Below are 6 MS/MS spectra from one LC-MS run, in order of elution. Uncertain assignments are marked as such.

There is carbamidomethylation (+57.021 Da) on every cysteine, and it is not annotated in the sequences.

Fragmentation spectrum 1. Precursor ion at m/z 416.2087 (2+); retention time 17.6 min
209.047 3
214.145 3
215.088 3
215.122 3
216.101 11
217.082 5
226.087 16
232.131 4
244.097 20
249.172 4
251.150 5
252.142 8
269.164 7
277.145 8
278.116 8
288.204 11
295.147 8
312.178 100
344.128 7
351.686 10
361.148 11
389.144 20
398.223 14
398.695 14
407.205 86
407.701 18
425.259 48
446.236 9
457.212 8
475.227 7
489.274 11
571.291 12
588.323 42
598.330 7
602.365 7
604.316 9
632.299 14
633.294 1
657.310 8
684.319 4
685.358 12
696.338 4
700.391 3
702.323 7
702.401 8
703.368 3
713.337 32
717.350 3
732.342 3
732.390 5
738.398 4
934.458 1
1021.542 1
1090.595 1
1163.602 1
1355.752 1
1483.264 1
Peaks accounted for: -
Possible sequences: no reliable match

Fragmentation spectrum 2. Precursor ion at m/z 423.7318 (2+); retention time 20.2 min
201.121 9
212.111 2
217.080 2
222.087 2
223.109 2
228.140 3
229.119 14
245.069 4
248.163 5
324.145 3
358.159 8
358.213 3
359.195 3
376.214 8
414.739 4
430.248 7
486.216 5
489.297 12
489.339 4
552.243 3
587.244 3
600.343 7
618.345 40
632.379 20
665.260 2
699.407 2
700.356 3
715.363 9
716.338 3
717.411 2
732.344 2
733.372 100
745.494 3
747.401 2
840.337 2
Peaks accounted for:
ion	m/z
y2 +TK	248.163
y3 +Q	376.214
y4 +I	489.297
y5 +E	618.345
y6 +D	733.372
b2 +ID	229.119
b3 +E	358.159
b6 +IQT	700.356
y3-H2O	358.213
y3-NH3	359.195
y5-H2O	600.343
y6-H2O	715.363
y6-NH3	716.338
a2	201.121
internal DEIQ	486.216
Possible sequences:
#1 IDEIQTK [probable]
Mass error: -0.5 ppm
Share of listed intensity explained: 77%
Cleavages seen: 6 of 6

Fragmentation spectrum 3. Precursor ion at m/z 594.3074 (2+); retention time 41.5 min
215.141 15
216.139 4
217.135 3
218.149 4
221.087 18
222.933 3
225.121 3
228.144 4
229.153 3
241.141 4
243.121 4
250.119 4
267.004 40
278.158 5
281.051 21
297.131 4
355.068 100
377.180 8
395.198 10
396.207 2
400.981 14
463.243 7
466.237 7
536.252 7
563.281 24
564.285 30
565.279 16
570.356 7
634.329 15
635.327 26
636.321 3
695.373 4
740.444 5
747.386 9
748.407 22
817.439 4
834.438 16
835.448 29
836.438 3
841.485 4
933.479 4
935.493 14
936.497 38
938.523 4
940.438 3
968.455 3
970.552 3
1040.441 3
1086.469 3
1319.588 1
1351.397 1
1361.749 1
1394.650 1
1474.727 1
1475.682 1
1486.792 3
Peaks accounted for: -
Possible sequences: no confident match

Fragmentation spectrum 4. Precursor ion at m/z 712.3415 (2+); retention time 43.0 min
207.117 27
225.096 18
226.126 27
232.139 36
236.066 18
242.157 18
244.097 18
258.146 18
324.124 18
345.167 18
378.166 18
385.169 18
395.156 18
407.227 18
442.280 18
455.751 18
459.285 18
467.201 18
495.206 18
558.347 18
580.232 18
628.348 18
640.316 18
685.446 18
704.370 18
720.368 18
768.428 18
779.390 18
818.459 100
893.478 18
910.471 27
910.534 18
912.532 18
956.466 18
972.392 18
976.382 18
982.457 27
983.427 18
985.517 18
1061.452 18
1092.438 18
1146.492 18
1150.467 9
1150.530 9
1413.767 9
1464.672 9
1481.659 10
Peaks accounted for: -
Possible sequences: no confident match

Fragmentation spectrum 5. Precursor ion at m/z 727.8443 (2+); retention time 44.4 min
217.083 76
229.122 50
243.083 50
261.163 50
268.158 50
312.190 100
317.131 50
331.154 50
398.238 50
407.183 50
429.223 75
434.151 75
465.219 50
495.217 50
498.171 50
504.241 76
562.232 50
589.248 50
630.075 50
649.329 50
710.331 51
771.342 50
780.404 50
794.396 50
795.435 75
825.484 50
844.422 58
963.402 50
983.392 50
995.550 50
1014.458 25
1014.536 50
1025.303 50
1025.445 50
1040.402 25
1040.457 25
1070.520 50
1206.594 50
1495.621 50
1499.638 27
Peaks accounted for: -
Possible sequences: unknown

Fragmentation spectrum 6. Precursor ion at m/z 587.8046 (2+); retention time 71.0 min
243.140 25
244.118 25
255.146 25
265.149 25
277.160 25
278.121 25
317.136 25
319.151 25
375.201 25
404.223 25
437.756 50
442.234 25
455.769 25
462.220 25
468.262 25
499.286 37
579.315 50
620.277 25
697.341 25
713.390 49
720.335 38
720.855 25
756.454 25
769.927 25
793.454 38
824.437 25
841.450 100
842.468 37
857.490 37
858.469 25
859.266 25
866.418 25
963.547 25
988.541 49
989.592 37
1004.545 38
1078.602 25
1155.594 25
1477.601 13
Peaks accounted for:
ion	m/z
y5	713.390
y6 +Q	841.450
y7 +F	988.541
b3 +WFQ	462.220
y6-NH3	824.437
Possible sequences:
#1 WFQLYVYR [possible]

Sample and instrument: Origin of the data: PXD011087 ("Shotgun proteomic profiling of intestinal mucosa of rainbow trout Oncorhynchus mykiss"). The material is from Oncorhynchus mykiss. Sample details: material: posterior intestinal mucosa; treatment: Yersinia ruckeri biotype 1 (CSF007-82) bath exposure; time: 3 days post exposure; extract: FASP tryptic digest. enzyme=trypsin. The spectra were recorded on TripleTOF 5600.